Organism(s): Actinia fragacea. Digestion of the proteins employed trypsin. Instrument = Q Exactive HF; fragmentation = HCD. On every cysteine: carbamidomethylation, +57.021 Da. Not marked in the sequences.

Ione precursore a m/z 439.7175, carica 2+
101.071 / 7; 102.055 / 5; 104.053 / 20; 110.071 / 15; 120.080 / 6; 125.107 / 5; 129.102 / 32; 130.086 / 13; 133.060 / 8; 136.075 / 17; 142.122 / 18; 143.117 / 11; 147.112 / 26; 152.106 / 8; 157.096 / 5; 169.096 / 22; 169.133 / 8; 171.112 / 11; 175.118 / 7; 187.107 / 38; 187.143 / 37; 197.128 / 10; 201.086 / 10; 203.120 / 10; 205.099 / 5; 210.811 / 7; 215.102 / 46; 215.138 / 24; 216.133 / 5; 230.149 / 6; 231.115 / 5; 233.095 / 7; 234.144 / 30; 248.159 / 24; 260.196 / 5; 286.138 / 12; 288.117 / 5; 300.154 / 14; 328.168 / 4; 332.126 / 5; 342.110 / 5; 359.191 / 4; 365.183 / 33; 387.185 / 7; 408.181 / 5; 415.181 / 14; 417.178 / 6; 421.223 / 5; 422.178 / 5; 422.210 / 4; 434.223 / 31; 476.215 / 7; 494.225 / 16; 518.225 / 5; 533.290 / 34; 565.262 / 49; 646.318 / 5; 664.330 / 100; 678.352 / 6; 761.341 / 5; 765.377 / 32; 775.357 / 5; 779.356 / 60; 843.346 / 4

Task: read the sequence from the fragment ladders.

The precursor ion at m/z 439.7175 carries charge 2+, so its neutral mass is 877.420 Da.

Beginning at water plus a proton (19.018), read the y ions from the C-terminus:
y1 147.112: +128.094 = K
y2 234.144: +87.032 = S
y3 365.183: +131.039 = M
y4 494.225: +129.042 = E
y5 565.262: +71.037 = A
y6 664.330: +99.068 = V
y7 779.356: +115.026 = D
Subtracting the last y ion from MH+: 99.07 = V

Spectrum assigned to VDVAEMSK (calc. 877.422 Da).

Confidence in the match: 0.99
Labelled peaks: y1 (147.112), y2 (234.144), y3 (365.183), y4 (494.225), y5 (565.262), y6 (664.330), y7 (779.356), b2 (215.102), y1-H2O (129.102), y1-NH3 (130.086), y2-H2O (216.133), y4-H2O (476.215), y6-H2O (646.318), y7-H2O (761.341), a2 (187.107), internal-VA-CO (143.117), internal-VA (171.112), internal-AE (201.086), internal-DVA (286.138), internal-VAE (300.154), internal-AEM (332.126), internal-DVAE (415.181), immonium E (102.055), immonium M (104.053)